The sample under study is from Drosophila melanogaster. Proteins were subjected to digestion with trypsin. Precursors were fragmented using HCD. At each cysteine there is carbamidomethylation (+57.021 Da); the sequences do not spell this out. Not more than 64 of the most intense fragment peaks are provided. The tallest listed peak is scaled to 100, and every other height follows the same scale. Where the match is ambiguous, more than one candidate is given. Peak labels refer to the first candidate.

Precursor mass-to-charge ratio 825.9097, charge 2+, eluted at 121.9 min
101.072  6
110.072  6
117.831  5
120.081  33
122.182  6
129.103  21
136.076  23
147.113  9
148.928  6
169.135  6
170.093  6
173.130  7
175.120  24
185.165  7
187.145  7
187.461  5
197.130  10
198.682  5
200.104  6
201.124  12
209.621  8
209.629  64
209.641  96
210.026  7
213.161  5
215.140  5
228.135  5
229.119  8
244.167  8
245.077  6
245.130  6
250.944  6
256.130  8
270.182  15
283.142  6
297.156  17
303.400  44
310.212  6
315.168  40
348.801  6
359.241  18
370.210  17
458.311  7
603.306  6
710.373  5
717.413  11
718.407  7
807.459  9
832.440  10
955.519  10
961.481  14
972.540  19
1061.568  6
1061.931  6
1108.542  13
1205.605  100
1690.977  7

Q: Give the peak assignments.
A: y1 (175.120); y3 (359.241); y4 (458.311); y6 (717.413); y7 (832.440); y8 (961.481); y9 (1108.542); y10 (1205.605); y10^2 (603.306); b2 (201.124); b3 (315.168); b3-18 (297.156); a2 (173.130); internal-VVA (270.182); immonium F (120.081)

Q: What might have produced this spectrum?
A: LSNMPFEDCVVALR (0.99)